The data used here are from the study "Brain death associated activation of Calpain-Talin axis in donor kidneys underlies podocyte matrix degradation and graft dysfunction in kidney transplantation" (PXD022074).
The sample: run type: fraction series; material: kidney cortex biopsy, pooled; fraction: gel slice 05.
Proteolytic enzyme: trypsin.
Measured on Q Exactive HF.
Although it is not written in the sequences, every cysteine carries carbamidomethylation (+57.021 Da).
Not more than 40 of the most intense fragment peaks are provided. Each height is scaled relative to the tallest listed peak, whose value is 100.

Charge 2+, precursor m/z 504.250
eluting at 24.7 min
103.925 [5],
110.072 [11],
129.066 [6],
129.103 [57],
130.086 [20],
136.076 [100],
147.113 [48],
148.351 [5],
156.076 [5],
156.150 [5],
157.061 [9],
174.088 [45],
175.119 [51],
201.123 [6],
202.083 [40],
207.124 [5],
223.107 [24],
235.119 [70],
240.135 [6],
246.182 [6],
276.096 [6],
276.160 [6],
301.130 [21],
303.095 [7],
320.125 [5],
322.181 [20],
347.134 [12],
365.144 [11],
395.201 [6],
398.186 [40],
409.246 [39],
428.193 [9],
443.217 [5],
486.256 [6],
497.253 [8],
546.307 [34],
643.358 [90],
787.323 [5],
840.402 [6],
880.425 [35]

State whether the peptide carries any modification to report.
None.

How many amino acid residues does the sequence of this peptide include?
Peptide length = 8 residues.

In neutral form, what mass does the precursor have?
Neutral mass = 2 × (m/z − 1.00728) = 1006.485 Da.

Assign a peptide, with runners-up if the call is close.
NSYPHYVK
Reliability: 99%
Could also be: n/a

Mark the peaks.
| m/z | ion |
|---|---|
| 110.07 | H immonium |
| 129.10 | y1-H2O+ |
| 130.09 | y1-NH3+ |
| 136.08 | Y immonium |
| 147.11 | y1+ |
| 174.09 | a2+ |
| 202.08 | b2+ |
| 207.12 | int(PH-CO) |
| 235.12 | int(PH) |
| 246.18 | y2+ |
| 301.13 | int(HY) |
| 322.18 | y5++ |
| 347.13 | b3-H2O+ |
| 365.14 | b3+ |
| 395.20 | y6-NH3++ |
| 398.19 | int(YPH) |
| 409.25 | y3+ |
| 497.25 | int(PHYV) |
| 546.31 | y4+ |
| 643.36 | y5+ |

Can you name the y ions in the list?
y1, y2, y3, y4 and y5.

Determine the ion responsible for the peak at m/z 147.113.
The peak at m/z 147.113 is y1+: the last residue (K), charge 1+.

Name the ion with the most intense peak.
m/z: 136.076 | Ion: Y immonium | Description: the immonium ion of tyrosine

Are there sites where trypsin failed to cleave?
Zero.